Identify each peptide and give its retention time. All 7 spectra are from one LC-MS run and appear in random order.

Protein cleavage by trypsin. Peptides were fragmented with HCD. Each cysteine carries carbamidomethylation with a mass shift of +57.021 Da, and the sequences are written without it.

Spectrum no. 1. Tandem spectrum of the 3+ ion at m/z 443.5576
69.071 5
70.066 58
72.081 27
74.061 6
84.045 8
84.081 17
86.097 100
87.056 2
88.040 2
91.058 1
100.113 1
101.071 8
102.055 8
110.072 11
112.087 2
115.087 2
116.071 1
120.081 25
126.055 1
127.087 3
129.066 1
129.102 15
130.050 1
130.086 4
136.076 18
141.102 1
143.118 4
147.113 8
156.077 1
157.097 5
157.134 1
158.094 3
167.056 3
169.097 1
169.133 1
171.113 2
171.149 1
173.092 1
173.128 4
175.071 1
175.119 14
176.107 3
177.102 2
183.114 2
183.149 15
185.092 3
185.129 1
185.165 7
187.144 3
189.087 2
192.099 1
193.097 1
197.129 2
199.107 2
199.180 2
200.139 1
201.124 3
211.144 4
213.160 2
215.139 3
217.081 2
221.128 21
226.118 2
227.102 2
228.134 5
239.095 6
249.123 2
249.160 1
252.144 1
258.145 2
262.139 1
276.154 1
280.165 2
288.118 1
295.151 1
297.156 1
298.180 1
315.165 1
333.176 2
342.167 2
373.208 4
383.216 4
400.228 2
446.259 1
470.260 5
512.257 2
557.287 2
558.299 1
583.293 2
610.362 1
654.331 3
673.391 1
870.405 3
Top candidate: TFPLSEAAEAHR
Confidence: firm
Ions assigned: 86.097 [imm L/I]; 70.066 [imm P]; 120.081 [imm F]; 221.128 [a2+]; 183.149 [int(PL-CO)]; 175.119 [y1+]; 110.072 [imm H]; 102.055 [imm E]; 84.045 [imm E-H2O]; 74.061 [a1+]; 173.128 [int(LS-CO)]; 383.216 [y3+]; 211.144 [int(PL)]; 870.405 [y8+]; 201.124 [int(LS)]; 654.331 [y6+]; 158.094 [y1-NH3+]; 217.081 [int(SE)]; 512.257 [y4+]; 583.293 [y5+]; 112.087 [imm R-NH3]; 249.123 [b2+]; 189.087 [int(SE-CO)]; 183.114 [int(LS-H2O)]; 295.151 [y2-NH3+]; 288.118 [int(SEA)]
Eluted at 24.0 min

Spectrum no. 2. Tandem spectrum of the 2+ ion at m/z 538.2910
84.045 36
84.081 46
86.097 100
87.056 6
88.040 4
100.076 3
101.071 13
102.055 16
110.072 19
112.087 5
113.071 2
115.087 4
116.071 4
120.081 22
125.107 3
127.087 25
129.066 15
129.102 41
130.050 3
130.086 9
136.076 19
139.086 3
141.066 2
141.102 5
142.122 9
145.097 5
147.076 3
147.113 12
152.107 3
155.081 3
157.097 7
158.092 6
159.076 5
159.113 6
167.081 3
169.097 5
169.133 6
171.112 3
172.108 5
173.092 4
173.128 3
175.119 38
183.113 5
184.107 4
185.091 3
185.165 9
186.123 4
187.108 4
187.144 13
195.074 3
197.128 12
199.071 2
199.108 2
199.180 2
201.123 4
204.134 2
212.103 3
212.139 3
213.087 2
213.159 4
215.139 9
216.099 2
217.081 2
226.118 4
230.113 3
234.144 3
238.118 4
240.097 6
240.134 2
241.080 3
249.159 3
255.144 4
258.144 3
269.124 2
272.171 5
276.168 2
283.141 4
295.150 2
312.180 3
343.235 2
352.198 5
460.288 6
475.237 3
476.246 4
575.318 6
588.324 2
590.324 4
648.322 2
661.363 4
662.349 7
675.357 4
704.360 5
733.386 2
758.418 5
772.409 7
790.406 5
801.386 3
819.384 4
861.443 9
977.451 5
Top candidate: LTAGASVVSDR
Confidence: firm
Ions assigned: 86.097 [imm L/I]; 175.119 [y1+]; 187.144 [a2+]; 197.128 [b2-H2O+]; 861.443 [y9+]; 215.139 [b2+]; 662.349 [y6+]; 158.092 [y1-NH3+]; 575.318 [y5+]; 790.406 [y8+]; 112.087 [imm R-NH3]; 88.040 [imm D]; 476.246 [y4+]; 230.113 [int(TAG)]; 258.144 [int(ASV)]; 212.103 [int(TAG-H2O)]; 733.386 [y7+]; 240.134 [int(ASV-H2O)]; 216.099 [int(GAS)]
Eluted at 17.1 min

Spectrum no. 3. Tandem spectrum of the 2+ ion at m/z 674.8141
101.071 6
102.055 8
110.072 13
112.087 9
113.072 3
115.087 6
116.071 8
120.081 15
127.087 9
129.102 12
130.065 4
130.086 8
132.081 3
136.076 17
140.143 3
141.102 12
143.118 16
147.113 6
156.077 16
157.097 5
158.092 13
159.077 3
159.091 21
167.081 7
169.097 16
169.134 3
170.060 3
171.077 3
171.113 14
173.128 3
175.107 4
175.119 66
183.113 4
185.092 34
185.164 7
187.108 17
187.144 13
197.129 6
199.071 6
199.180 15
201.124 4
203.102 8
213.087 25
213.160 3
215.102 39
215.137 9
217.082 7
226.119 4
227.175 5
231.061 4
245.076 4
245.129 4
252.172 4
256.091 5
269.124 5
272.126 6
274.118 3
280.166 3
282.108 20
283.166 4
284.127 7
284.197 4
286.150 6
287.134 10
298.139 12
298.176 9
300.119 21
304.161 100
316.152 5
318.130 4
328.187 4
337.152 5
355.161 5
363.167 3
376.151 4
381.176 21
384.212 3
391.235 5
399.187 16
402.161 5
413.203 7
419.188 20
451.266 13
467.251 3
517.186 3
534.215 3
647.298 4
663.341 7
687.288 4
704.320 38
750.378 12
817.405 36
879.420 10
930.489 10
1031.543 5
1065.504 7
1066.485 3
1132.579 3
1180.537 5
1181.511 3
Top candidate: APDWESPDYLR
Confidence: firm
Ions assigned: 175.119 [y1+]; 159.091 [imm W]; 136.076 [imm Y]; 169.097 [b2+]; 451.266 [y3+]; 158.092 [y1-NH3+]; 141.102 [a2+]; 750.378 [y6+]; 879.420 [y7+]; 112.087 [imm R-NH3]; 102.055 [imm E]; 663.341 [y5+]; 284.127 [b3+]; 1065.504 [y8+]; 1180.537 [y9+]
Further peaks fit a co-eluting peptide: VDTTILGLDDER [z=2] - 215.102 [b2+]; 304.161 [y2+]; 316.152 [b3+]; 419.188 [y3+]; 534.215 [y4+]; 647.298 [y5+]; 704.320 [y6+]; 817.405 [y7+]; 930.489 [y8+]; 1031.543 [y9+]; 1132.579 [y10+]
Eluted at 41.8 min

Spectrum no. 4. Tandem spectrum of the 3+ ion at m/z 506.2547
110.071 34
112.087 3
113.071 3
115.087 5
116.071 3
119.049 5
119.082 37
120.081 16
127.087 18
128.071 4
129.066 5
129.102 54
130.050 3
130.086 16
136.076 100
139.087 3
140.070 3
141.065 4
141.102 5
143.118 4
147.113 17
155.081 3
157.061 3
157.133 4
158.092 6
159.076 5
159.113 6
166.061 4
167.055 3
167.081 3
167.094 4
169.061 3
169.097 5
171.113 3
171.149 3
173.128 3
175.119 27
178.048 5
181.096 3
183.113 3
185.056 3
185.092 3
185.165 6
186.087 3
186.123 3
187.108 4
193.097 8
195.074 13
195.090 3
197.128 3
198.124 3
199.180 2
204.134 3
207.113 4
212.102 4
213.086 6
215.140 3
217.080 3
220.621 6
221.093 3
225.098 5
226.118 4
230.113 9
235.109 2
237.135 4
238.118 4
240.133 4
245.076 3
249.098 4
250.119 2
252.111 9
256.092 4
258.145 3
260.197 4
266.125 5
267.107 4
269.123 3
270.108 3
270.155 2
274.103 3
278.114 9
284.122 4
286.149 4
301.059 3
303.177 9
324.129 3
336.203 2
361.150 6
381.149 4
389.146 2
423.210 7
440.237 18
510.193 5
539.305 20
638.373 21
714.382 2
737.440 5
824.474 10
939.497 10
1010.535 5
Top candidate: TQGGYADSVVVHQR
Confidence: firm
Ions assigned: 136.076 [imm Y]; 110.071 [imm H]; 175.119 [y1+]; 638.373 [y5+]; 539.305 [y4+]; 440.237 [y3+]; 824.474 [y7+]; 939.497 [y8+]; 303.177 [y2+]; 230.113 [b2+]; 278.114 [int(GGY)]; 193.097 [int(GY-CO)]; 423.210 [y3-NH3+]; 159.113 [int(SV-CO)]; 220.621 [y3++]; 213.086 [b2-NH3+]; 158.092 [y1-NH3+]; 266.125 [int(HQ)]; 1010.535 [y9+]; 737.440 [y6+]; 169.097 [int(SV-H2O)]; 212.102 [b2-H2O+]; 207.113 [int(YA-CO)]; 286.149 [y2-NH3+]; 187.108 [int(SV)]; 237.135 [int(VH)]; 256.092 [int(ADS-H2O)]; 269.123 [b3-H2O+]; 221.093 [int(GY)]; 270.108 [b3-NH3+]; 112.087 [imm R-NH3]; 274.103 [int(ADS)]; 186.087 [int(QG)]; 270.155 [y4++]; 235.109 [int(YA)]; 336.203 [int(VVH)]
Eluted at 17.3 min

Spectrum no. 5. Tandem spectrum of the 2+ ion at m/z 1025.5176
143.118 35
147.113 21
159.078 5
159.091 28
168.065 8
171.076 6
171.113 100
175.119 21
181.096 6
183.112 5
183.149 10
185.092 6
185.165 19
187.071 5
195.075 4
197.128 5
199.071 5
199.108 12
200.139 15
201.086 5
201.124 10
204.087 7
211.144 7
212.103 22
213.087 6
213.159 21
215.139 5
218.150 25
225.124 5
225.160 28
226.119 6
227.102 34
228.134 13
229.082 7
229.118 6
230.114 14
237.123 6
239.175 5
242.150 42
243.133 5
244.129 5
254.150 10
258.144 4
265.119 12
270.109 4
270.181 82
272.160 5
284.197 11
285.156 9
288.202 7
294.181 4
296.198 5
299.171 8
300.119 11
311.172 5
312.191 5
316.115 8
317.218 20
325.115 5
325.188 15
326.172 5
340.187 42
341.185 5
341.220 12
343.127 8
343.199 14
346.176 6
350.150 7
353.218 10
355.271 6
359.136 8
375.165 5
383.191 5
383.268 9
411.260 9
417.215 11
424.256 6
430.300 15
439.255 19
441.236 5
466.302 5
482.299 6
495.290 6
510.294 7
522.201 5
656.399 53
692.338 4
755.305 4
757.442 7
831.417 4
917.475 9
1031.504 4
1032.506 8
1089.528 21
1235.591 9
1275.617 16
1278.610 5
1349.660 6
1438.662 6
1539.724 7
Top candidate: VAVLQTYWGDCTPELVAK
Confidence: firm
Ions assigned: 171.113 [b2+]; 270.181 [b3+]; 656.399 [y6+]; 340.187 [int(PEL)]; 143.118 [a2+]; 159.091 [imm W]; 218.150 [y2+]; 147.113 [y1+]; 1089.528 [y10+]; 317.218 [y3+]; 439.255 [int(PELV)]; 1275.617 [y11+]; 325.188 [int(LQT-H2O)]; 200.139 [y2-H2O+]; 430.300 [y4+]; 343.199 [int(LQT)]; 341.220 [int(VLQ)]; 284.197 [int(AVL)]; 201.124 [y2-NH3+]; 917.475 [y8+]; 383.268 [b4+]; 1032.506 [y9+]; 359.136 [int(WGD)]; 510.294 [int(PELVA)]; 757.442 [y7+]; 1539.724 [y13+]; 355.271 [a4+]; 1438.662 [y12+]; 522.201 [int(YWGD)]; 441.236 [int(TPEL)]
Eluted at 59.7 min

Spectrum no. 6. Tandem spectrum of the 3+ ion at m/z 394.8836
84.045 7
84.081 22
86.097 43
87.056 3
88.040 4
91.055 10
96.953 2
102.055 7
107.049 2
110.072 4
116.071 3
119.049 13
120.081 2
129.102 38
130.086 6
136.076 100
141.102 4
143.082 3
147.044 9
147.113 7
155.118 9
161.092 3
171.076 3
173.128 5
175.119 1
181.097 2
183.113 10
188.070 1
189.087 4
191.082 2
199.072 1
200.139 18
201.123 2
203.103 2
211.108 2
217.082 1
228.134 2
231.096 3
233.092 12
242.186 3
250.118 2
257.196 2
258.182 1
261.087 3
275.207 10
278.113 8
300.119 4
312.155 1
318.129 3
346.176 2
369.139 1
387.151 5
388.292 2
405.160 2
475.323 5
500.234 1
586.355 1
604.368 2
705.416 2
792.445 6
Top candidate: YNISTESIKK
Confidence: firm
Ions assigned: 136.076 [imm Y]; 86.097 [imm L/I]; 129.102 [y1-H2O+]; 84.081 [imm K-NH3]; 200.139 [int(NI-CO)]; 275.207 [y2+]; 183.113 [int(IS-H2O)]; 278.113 [b2+]; 102.055 [imm E]; 84.045 [imm E-H2O]; 147.113 [y1+]; 792.445 [y7+]; 130.086 [y1-NH3+]; 475.323 [y4+]; 173.128 [int(IS-CO)]; 300.119 [int(STE-H2O)]; 189.087 [int(ST)]; 261.087 [b2-NH3+]; 242.186 [int(IK)]; 161.092 [int(ST-CO)]; 318.129 [int(STE)]; 231.096 [int(TE)]; 87.056 [imm N]; 171.076 [int(ST-H2O)]; 257.196 [y2-H2O+]; 405.160 [int(STES)]; 604.368 [y5+]; 705.416 [y6+]; 228.134 [int(NI)]; 201.123 [int(IS)]; 250.118 [a2+]; 388.292 [y3+]; 203.103 [int(TE-CO)]; 258.182 [y2-NH3+]; 217.082 [int(ES)]; 199.072 [int(ES-H2O)]; 586.355 [y5-H2O+]
Eluted at 16.9 min

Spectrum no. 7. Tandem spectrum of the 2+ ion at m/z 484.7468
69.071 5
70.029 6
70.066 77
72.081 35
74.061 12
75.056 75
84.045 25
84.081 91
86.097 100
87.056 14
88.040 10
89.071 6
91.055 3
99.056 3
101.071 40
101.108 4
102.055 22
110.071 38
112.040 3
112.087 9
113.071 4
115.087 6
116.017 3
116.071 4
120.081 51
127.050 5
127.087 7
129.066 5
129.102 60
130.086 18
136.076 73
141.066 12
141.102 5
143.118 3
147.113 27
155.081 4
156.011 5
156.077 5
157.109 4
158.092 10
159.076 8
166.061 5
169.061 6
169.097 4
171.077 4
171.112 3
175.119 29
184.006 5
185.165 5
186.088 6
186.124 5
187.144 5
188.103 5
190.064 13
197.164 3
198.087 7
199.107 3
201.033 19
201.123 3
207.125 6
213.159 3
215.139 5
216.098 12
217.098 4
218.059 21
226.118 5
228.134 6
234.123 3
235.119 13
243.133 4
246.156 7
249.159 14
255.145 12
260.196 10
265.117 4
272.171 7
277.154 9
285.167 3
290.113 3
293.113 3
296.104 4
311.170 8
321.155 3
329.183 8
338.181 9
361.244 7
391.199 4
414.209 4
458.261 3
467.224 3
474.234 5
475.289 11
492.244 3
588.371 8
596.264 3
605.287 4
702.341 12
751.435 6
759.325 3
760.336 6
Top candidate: GCYINTLK
Confidence: firm
Ions assigned: 86.097 [imm L/I]; 84.081 [imm K-NH3]; 136.076 [imm Y]; 129.102 [y1-H2O+]; 147.113 [y1+]; 218.059 [b2+]; 130.086 [y1-NH3+]; 87.056 [imm N]; 190.064 [a2+]; 74.061 [imm T]; 475.289 [y4+]; 260.196 [y2+]; 329.183 [int(INT)]; 311.170 [int(INT-H2O)]; 588.371 [y5+]; 361.244 [y3+]; 751.435 [y6+]; 391.199 [int(YIN)]; 101.108 [imm K]; 492.244 [int(YINT)]; 458.261 [y4-NH3+]
Eluted at 20.5 min